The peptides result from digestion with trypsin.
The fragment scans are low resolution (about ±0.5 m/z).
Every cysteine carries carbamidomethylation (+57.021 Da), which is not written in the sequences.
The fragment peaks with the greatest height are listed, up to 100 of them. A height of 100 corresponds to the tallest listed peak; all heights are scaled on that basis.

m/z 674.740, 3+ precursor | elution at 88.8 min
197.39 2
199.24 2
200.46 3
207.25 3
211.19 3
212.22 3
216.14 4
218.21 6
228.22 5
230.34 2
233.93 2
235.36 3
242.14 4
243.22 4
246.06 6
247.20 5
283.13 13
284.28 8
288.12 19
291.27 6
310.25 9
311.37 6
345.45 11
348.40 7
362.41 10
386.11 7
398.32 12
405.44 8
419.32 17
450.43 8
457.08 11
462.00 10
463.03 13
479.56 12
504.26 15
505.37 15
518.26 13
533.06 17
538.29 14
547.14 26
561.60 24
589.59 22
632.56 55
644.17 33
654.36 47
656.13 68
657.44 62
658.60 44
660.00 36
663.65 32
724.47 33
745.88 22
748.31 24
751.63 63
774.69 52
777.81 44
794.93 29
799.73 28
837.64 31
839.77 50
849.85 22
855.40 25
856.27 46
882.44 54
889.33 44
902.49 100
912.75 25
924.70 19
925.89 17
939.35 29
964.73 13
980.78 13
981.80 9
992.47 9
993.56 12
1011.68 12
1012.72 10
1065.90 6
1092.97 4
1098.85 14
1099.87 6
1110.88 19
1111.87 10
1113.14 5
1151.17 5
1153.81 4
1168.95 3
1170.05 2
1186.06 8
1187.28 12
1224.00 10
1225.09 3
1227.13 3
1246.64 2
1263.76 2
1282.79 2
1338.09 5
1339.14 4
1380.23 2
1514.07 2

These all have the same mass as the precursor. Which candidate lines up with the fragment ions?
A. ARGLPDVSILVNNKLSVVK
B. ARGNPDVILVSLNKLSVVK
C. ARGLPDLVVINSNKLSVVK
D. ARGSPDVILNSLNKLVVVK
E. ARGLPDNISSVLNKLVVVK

E: ARGLPDNISSVLNKLVVVK. In terms of matched b and y ions, the counts are 10 for A, 9 for B, 9 for C, 15 for D and 22 for E.

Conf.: 99%
Annotated peaks: b16++ at 839.77, b17++ at 889.33, b7+ at 724.47, b8+ at 837.64, y7+ at 799.73, b11-H2O++ at 547.14, y8+ at 912.75, b9+ at 924.70, b11+ at 1110.88, b8++ at 419.32, y10+ at 1098.85, b9++ at 463.03, b10-H2O+ at 993.56, b4+ at 398.32, b10+ or y9+ at 1011.68, y8++ at 457.08, y3+ at 345.45, b11+ M+1 at 1111.87, y11+ at 1186.06, y10+ M+1 at 1099.87, b13+ at 1338.09, b2+ at 228.22, b13+ M+1 at 1339.14, y11-NH3+ at 1168.95, b2-NH3+ at 211.19, y11-NH3+ M+1 at 1170.05